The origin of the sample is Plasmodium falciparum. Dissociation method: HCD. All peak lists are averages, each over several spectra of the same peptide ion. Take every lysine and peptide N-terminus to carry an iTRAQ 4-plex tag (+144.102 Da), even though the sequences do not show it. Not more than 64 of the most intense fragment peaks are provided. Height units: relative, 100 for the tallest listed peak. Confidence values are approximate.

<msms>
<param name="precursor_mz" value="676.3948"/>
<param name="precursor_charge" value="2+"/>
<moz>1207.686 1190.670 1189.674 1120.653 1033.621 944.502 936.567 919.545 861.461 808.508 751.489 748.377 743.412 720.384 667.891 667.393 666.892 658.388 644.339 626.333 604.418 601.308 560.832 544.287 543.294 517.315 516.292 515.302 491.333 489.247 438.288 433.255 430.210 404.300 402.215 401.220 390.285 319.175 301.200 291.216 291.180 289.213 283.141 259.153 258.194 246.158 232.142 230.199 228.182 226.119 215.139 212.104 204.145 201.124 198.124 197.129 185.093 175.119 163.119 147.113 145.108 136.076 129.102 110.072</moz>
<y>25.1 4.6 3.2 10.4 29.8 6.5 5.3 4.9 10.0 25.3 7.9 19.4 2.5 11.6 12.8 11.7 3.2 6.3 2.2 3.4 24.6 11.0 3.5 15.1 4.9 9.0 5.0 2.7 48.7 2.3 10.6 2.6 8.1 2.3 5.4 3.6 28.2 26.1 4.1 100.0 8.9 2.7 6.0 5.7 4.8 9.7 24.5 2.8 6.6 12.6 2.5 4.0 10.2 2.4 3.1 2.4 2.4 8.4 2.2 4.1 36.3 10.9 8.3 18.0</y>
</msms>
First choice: SSPQGFITVK (near certain, 99%)
Chemical formula: C56[13C]6H102N14[15N]2O17
Cleavages seen: 9 of 9
Residues the ladder does not order: none
Interpreted peaks:
ion	m/z
cleaved tag	145.11
internal-SP	185.09
internal-IT-H2O	197.13
internal-PQ-CO	198.12
internal-TV	201.12
a1	204.15
internal-IT	215.14
internal-PQ	226.12
b1	232.14
internal-PQG	283.14
a2	291.18
y1	291.22
b2	319.18
y2	390.29
internal-PQGF	430.21
y3	491.33
a4	516.29
y8++	517.32
internal-PQGFI	543.29
b4	544.29
y9++	560.83
b5	601.31
y4	604.42
internal-PQGFIT	644.34
prec-H2O++	667.39
prec-H2O++ isotope	667.89
a6	720.38
b6	748.38
y5	751.49
y6	808.51
b7	861.46
y7-NH3	919.55
y7	936.57
b8-H2O	944.50
y8	1033.62
y9	1120.65